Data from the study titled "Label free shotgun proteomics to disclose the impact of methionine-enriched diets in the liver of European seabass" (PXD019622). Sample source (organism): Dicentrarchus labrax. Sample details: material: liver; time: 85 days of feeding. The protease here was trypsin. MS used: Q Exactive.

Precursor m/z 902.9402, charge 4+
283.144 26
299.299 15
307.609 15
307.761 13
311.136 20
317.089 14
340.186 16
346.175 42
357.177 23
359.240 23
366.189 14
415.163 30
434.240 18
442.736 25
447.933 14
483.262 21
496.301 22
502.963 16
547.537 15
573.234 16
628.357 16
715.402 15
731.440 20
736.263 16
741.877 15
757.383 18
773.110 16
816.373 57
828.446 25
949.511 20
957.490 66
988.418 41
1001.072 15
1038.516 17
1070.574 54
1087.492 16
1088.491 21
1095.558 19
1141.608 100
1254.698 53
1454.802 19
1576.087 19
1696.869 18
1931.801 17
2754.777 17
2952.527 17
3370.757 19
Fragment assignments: 346.175 (b(3)-H2O+) | 357.177 (int(LEN)) | 359.240 (y(3)+) | 496.301 (y(4)+) | 573.234 (int(YFFD)) | 828.446 (y(7)+) | 957.490 (y(8)+) | 1038.516 (y(19)++) | 1070.574 (y(9)+) | 1141.608 (y(10)+) | 1254.698 (y(11)+) | 1454.802 (y(13)+)
Top candidate: LSYFFDFSGPSTAIDTAC(cam)SSSLLALENAFHAIR - probable, 90%
Monoisotopic mass: 3607.7293 Da
Explained intensity: 40%
Backbone bonds with an ion: 9 of 32
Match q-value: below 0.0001
Observed mass: 3607.732 Da
Order not fixed by the main ion series: L1-I14, D15-S20, S21-L22, N27-F29, A31-R33